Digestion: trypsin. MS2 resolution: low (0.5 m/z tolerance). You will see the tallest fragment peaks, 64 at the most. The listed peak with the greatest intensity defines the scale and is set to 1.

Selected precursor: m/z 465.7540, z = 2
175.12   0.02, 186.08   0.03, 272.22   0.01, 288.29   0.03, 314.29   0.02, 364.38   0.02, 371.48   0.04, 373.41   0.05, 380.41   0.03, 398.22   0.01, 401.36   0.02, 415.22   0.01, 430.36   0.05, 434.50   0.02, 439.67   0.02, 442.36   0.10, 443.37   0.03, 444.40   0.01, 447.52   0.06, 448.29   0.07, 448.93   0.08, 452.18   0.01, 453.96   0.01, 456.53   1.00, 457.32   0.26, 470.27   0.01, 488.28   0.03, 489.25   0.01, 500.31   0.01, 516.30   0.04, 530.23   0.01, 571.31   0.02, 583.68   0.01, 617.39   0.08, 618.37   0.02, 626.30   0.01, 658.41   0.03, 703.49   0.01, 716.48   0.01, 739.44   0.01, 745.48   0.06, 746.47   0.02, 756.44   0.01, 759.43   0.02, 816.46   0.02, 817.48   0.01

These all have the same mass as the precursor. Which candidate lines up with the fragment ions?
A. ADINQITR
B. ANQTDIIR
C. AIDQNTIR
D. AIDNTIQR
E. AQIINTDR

It is B, ANQTDIIR.

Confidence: 0.99
Labelled peaks: b2 at 186.08 | y2 at 288.29 | y6 2+ at 373.41 | y7 2+ at 430.36 | prec-H2O 2+ at 456.53 | y4 at 516.30 | y5 at 617.39 | y5 iso1 at 618.37 | y6 at 745.48 | y6 iso1 at 746.47